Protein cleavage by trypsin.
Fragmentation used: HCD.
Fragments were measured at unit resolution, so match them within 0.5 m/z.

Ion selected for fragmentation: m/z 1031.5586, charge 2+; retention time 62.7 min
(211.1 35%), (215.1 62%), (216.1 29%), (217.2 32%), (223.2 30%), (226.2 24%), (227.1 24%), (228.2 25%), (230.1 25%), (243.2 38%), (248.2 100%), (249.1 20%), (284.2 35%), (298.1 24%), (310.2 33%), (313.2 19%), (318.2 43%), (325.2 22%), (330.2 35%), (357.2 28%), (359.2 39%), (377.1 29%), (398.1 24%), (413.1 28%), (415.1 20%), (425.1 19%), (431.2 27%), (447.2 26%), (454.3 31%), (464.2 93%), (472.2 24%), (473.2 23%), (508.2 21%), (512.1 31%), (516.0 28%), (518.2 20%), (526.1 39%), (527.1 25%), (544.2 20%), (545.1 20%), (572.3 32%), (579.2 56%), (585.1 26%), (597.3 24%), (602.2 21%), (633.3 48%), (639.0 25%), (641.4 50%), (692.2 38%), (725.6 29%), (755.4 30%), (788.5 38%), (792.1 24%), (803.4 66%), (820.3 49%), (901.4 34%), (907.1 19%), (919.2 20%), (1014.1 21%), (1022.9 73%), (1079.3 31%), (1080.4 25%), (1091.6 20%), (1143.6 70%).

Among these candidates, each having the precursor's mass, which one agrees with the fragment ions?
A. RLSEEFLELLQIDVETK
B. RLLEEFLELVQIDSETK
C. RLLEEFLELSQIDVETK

B - RLLEEFLELVQIDSETK.

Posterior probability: 99%
Peak assignments:
m/z 230.1: y2-H2O
m/z 248.2: y2
m/z 377.1: y3
m/z 447.2: y4-NH3
m/z 464.2: y4
m/z 572.3: b9²⁺ or y10-H2O²⁺
m/z 579.2: y5
m/z 641.4: b5
m/z 692.2: y6
m/z 788.5: b6
m/z 820.3: y7
m/z 901.4: b7
m/z 1022.9: p-H2O²⁺
m/z 1143.6: b9